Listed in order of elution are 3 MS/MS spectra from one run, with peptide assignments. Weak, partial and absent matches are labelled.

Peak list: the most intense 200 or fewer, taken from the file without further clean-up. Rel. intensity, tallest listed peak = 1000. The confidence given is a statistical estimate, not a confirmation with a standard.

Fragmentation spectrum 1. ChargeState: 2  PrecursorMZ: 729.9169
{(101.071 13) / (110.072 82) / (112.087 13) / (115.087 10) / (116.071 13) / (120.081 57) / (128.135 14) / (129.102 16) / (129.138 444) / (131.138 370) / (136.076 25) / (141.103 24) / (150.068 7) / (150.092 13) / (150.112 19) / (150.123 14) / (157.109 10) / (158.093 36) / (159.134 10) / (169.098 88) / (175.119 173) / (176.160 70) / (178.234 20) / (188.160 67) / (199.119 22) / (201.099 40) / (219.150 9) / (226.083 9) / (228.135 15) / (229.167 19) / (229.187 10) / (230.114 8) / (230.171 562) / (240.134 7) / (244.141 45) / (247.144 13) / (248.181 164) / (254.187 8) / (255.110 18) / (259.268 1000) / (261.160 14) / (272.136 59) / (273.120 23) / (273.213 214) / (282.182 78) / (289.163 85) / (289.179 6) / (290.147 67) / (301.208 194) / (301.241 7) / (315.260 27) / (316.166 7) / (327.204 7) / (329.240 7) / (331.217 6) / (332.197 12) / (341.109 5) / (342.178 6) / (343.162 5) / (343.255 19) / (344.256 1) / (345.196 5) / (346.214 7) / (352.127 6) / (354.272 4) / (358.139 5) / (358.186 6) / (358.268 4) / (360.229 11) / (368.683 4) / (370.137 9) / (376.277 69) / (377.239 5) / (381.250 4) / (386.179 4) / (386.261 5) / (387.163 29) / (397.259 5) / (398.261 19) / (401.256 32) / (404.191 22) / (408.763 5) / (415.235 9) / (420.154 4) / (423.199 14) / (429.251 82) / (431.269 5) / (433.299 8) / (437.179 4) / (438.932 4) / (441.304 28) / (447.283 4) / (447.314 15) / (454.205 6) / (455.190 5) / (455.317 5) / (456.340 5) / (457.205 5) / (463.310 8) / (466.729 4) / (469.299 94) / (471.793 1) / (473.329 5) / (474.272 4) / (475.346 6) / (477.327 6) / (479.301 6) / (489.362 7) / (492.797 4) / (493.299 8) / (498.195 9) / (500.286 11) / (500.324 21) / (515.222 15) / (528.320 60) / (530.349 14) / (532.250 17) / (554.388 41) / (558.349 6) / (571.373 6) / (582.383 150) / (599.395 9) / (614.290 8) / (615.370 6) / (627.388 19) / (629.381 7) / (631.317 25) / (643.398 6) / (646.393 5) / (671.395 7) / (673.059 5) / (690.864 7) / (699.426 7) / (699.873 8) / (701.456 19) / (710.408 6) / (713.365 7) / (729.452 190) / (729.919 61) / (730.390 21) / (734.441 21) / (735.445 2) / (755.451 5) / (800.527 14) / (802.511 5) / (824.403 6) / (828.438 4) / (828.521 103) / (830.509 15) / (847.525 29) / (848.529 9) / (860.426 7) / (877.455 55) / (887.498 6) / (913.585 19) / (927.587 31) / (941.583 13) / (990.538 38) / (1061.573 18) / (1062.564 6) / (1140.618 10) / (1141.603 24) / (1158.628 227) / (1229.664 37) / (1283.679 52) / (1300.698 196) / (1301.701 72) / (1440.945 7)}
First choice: (+229.16)-APAIFVVQNN(+0.98)R
Confidence: favoured
Could also be: (+229.16)-APAIFVVQN(+0.98)NR [outside chance]
Too few site-determining ions to place the modification firmly.
Assignments for the leading candidate: y1+ +R at 175.119, y2+ +N(+0.98) at 290.147, y3+ +N at 404.191, y4+ +Q at 532.250, y5+ +V at 631.317, y5++ at 316.166, y7+ +FV at 877.455, y8+ +I at 990.538, y9+ +A at 1061.573, y10+ +P at 1158.628, b1+ +(+229.16)-A at 301.208, b2+ +P at 398.261, b3+ +A at 469.299, b4+ +I at 582.383, b6+ +FV at 828.521, b7+ +V at 927.587, y1-H2O+ at 157.109, y1-NH3+ at 158.093, y2-H2O+ at 272.136, y2-NH3+ at 273.120, y3-H2O+ at 386.179, y3-NH3+ at 387.163, y4-NH3+ at 515.222, y5-NH3+ at 614.290, y6-NH3+ at 713.365, y7-NH3+ at 860.426, y10-NH3+ at 1141.603, a1+ at 273.213, a3+ at 441.304, a4+ at 554.388, a6+ at 800.527, precursor++ at 729.919, internal PAI at 282.182, internal VVQ at 327.204, internal AIF at 332.197, internal VQN at 342.178, internal FVV at 346.214, internal QNN(+0.98) at 358.139, internal IFV at 360.229, internal PAIF at 429.251, internal AIFV at 431.269, internal VQNN(+0.98) at 457.205, internal FVVQ at 474.272, internal PAIFV at 528.320, internal PAIFVV at 627.388, imm. Q at 101.071, imm. R-NH3 at 112.087, imm. F at 120.081, whole tag at 230.171, tag reporter at 128.135, tag reporter at 129.138, tag reporter at 131.138

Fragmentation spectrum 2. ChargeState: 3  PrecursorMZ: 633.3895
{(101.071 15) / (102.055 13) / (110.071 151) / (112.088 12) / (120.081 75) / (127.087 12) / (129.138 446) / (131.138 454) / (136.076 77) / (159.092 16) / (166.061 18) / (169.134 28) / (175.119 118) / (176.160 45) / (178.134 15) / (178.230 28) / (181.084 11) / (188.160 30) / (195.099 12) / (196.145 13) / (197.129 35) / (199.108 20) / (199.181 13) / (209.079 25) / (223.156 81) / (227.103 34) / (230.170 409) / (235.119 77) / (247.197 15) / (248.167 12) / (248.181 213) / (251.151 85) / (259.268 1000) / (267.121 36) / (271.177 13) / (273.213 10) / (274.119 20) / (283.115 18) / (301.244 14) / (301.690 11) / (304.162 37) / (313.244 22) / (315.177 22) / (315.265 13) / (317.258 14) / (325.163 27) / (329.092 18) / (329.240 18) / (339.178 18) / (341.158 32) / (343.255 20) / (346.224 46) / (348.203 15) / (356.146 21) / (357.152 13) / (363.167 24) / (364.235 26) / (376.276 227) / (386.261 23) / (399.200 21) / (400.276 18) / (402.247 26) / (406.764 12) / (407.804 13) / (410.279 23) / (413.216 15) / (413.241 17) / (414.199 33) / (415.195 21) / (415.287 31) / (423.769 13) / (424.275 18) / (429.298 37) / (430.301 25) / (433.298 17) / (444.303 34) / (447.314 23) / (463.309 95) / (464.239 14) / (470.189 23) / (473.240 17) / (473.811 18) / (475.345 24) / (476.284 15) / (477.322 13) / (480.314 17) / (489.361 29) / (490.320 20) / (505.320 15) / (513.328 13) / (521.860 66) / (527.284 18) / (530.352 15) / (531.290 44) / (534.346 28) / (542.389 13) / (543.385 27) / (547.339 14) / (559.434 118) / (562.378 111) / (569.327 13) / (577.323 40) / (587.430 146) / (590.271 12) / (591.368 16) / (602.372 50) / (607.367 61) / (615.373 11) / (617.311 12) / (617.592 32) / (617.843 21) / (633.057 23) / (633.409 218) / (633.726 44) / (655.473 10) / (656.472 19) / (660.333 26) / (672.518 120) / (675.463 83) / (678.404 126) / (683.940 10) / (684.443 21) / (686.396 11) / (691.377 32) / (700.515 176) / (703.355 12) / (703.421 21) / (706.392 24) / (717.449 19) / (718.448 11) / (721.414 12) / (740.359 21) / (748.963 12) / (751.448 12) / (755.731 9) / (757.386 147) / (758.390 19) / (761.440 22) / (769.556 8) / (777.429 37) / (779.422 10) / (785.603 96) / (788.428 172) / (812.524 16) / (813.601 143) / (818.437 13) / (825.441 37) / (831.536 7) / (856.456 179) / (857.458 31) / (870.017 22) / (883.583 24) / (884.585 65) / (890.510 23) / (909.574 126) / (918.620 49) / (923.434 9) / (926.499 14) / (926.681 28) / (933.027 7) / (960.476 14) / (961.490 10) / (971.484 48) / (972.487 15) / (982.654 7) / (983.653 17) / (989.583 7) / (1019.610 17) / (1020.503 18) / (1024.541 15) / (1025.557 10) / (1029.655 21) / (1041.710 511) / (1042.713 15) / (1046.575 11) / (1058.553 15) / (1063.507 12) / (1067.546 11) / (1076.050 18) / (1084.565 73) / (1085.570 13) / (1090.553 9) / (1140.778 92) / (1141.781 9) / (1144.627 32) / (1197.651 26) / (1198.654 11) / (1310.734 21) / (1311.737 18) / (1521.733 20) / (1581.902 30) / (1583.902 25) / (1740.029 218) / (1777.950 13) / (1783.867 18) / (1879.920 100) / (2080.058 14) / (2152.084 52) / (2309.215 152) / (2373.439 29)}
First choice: (+229.16)-K(+229.16)LIIDVPEENLR with an M+1 precursor
Confidence: secure
Elemental formula: C80[13C]8H151N19[15N]2O24 | Stretches of unproven order: N10-L11
Assignments: y1+ +R at 175.119, y3+ +NL at 402.247, y4+ +E at 531.290, y5+ +E at 660.333, y6+ +P at 757.386, y7+ +V at 856.456, y8+ +D at 971.484, y9+ +I at 1084.565, y10+ +I at 1197.651, y11+ +L at 1310.734, b1+ +(+229.16)-K(+229.16) at 587.430, b2+ +L at 700.515, b3+ +I at 813.601, b4+ +I at 926.681, b5+ +D at 1041.710, b6+ +V at 1140.778, b8++ +PE at 683.940, y2-NH3+ at 271.177, y6-NH3+ at 740.359, y9-NH3+ at 1067.546, b6-NH3++ at 562.378, a1+ at 559.434, a2+ at 672.518, a3+ at 785.603, precursor+++ at 633.057, internal PEE at 356.146, internal PEEN at 470.189, imm. E at 102.055, imm. R-NH3 at 112.088, whole tag at 230.170, tag reporter at 129.138, tag reporter at 131.138, b8++ iso1 at 684.443, y6+ iso1 at 758.390, y7+ iso1 at 857.458, y8+ iso1 at 972.487, b5+ iso1 at 1042.713, y9+ iso1 at 1085.570, b6+ iso1 at 1141.781, y10+ iso1 at 1198.654, y11+ iso1 at 1311.737

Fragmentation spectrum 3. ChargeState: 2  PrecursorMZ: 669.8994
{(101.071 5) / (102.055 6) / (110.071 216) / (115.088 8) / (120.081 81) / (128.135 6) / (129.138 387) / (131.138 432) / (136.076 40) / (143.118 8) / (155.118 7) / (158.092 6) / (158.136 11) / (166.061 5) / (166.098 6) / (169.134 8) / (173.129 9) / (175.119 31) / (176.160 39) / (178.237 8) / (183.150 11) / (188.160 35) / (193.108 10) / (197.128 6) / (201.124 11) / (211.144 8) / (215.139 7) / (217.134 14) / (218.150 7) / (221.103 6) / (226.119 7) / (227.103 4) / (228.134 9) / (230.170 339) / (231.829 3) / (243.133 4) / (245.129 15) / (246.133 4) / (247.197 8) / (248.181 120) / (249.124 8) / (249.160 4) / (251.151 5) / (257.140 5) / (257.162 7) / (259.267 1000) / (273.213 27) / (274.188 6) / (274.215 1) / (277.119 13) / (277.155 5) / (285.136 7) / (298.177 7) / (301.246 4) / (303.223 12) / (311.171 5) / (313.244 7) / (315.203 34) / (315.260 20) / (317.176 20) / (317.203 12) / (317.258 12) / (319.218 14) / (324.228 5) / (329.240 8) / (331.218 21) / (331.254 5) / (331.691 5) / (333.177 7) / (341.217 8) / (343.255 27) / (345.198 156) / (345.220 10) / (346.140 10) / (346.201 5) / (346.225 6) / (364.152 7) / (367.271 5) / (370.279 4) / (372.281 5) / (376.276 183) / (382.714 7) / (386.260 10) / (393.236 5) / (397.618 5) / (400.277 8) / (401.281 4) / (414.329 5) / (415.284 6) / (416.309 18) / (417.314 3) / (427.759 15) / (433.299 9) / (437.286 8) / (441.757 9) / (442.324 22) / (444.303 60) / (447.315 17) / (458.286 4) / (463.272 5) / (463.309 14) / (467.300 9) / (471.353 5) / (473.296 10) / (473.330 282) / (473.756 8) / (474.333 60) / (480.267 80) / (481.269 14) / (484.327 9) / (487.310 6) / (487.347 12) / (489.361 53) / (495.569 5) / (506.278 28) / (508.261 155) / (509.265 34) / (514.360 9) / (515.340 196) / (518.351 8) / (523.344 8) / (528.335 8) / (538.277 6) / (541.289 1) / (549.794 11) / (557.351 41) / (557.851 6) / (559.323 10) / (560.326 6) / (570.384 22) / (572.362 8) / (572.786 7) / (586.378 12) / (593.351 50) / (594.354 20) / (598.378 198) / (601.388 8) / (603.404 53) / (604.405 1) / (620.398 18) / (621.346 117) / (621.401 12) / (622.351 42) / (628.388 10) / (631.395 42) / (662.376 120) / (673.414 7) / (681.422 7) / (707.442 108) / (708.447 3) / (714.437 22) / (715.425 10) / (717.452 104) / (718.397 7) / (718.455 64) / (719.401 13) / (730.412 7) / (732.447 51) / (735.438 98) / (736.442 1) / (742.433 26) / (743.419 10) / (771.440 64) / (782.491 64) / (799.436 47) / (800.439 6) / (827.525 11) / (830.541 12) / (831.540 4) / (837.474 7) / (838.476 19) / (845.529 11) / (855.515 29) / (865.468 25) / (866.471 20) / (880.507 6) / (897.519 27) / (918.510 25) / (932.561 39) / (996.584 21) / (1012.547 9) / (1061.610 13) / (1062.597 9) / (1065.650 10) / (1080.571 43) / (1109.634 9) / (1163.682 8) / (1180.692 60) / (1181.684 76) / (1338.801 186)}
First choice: (+229.16)-DYLPFPK(+229.16) with an M+1 precursor
Confidence: secure
Elemental formula: C60[13C]8H102N10[15N]2O15 | Stretches of unproven order: none
Assignments: y1+ +K(+229.16) at 376.276, y2+ +P at 473.330, y3+ +F at 620.398, y4+ +P at 717.452, y5+ +L at 830.541, b1+ +(+229.16)-D at 345.198, b2+ +Y at 508.261, b3+ +L at 621.346, b4+ +P at 718.397, b5+ +F at 865.468, a1+ at 317.203, a2+ at 480.267, a3+ at 593.351, a5+ at 837.474, imm. F at 120.081, imm. Y at 136.076, whole tag at 230.170, tag reporter at 128.135, tag reporter at 129.138, tag reporter at 131.138, b1+ iso1 at 346.201, y2+ iso1 at 474.333, a2+ iso1 at 481.269, b2+ iso1 at 509.265, a3+ iso1 at 594.354, y3+ iso1 at 621.401, b3+ iso1 at 622.351, y4+ iso1 at 718.455, b4+ iso1 at 719.401, y5+ iso1 at 831.540, a5+ iso1 at 838.476, b5+ iso1 at 866.471

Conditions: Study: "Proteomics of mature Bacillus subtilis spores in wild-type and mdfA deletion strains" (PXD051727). Sample source (organism): Bacillus subtilis PY79. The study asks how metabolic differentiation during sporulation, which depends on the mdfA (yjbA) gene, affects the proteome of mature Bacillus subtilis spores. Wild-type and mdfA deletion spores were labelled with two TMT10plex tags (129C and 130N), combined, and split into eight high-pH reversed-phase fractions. Sample details: strain: PY79; material: mature spores; extract: high pH reversed-phase peptide fraction; fraction: 5. Protease: trypsin. Mass spectrometer used: Orbitrap Fusion.